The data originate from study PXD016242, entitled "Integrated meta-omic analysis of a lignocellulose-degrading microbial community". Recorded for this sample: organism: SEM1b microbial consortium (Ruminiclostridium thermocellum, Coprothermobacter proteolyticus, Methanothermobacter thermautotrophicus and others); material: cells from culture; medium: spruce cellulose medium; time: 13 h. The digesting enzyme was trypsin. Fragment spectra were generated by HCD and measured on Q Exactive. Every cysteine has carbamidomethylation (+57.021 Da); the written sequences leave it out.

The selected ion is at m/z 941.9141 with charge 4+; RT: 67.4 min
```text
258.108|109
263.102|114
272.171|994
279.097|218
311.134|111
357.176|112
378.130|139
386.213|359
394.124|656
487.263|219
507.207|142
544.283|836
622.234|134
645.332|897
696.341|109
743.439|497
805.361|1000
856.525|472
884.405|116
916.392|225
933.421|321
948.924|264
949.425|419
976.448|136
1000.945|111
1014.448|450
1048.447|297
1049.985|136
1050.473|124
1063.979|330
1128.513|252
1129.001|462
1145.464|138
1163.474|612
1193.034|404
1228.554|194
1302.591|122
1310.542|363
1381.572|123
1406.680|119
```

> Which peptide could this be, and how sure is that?
DYDIDEKEFLDRLDEMVEQAFDDQCTGTNPR
Probability: 0.99

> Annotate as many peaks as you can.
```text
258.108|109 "int. EQ"
263.102|114 "int. FD"
272.171|994 "y2"
279.097|218 "b2"
311.134|111 "?"
357.176|112 "int. VEQ"
378.130|139 "int. FDD"
386.213|359 "y3"
394.124|656 "b3"
487.263|219 "y4"
507.207|142 "b4"
544.283|836 "y5"
622.234|134 "b5"
645.332|897 "y6"
696.341|109 "?"
743.439|497 "?"
805.361|1000 "y7"
856.525|472 "?"
884.405|116 "b14²⁺"
916.392|225 "y8-NH3"
933.421|321 "y8"
948.924|264 "b15²⁺"
949.425|419 "b15²⁺ isotope"
976.448|136 "?"
1000.945|111 "?"
1014.448|450 "b16²⁺"
1048.447|297 "y9"
1049.985|136 "?"
1050.473|124 "?"
1063.979|330 "b17²⁺"
1128.513|252 "?"
1129.001|462 "?"
1145.464|138 "y10-H2O"
1163.474|612 "y10"
1193.034|404 "?"
1228.554|194 "?"
1302.591|122 "?"
1310.542|363 "y11"
1381.572|123 "y12"
1406.680|119 "?"
```

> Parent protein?
Aldehyde-alcohol dehydrogenase (Cthe_0423, A3DCI2, Acetivibrio thermocellus), residues 822 to 852.

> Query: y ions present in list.
y2, y3, y4, y5, y6, y7, y8, y9, y10, y11 and y12.

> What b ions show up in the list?
b2, b3, b4, b5, b14, b15, b16 and b17.